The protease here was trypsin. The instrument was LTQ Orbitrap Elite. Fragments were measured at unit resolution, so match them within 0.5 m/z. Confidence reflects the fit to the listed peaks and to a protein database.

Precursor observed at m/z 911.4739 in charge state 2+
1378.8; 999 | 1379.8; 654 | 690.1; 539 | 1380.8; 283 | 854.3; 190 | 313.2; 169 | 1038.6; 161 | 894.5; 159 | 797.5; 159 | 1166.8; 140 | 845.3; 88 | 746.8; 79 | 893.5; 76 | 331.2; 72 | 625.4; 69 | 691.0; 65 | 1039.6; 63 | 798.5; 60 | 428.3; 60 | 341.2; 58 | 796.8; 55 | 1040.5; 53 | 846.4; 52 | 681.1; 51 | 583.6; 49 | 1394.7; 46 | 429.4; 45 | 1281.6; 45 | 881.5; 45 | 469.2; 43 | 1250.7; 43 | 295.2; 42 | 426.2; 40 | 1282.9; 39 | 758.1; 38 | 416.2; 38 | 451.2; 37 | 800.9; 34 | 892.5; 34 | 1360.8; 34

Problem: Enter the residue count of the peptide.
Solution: Residues: 16.

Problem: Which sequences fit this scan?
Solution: DNTIPDKQITASSIYR [near certain, 99%]

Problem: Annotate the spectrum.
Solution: 451.2 [y3], 625.4 [y5], 797.5 [y7], 1038.6 [y9], 1166.8 [y10], 1378.8 [y12], 690.1 [y12^2], 854.3 [y15^2], 331.2 [b3], 892.5 [y8-H2O], 893.5 [y8-NH3], 1360.8 [y12-H2O], 313.2 [b3-H2O], 426.2 [b4-H2O], 894.5 [b8-H2O], 416.2 [a4], 798.5 [y7 13C], 1039.6 [y9 13C], 1379.8 [y12 13C]